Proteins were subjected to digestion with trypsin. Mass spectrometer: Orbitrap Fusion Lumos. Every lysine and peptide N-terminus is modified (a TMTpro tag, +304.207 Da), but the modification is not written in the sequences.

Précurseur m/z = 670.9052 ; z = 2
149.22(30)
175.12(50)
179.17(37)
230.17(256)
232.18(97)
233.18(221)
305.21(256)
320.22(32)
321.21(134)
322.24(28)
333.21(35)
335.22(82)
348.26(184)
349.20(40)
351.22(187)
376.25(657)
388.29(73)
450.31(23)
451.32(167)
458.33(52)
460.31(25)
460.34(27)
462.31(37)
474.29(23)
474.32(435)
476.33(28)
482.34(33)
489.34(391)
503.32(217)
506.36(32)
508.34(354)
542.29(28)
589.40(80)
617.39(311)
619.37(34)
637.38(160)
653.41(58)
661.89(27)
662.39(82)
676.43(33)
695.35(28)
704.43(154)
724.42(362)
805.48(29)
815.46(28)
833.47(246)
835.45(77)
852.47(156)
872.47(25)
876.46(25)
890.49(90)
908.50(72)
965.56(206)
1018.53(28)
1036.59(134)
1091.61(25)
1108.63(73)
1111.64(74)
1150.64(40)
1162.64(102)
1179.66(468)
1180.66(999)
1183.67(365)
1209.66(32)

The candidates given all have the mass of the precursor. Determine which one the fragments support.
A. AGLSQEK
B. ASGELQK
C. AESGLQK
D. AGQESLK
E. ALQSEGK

The answer is E, ALQSEGK.

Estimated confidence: high
Peak labels: 376.25 b1, 489.34 b2, 724.42 y4, 508.34 y2, 617.39 b3, 305.21 tag ion, 833.47 b5, 965.56 y6, 348.26 a1, 451.32 y1, 637.38 y3, 852.47 y5, 704.43 b4, 890.49 b6, 662.39 parent-NH3++, 589.40 a3, 835.45 y5-NH3, 619.37 y3-H2O, 676.43 a4, 805.48 a5, 815.46 b5-H2O, 661.89 parent-H2O++, 872.47 b6-H2O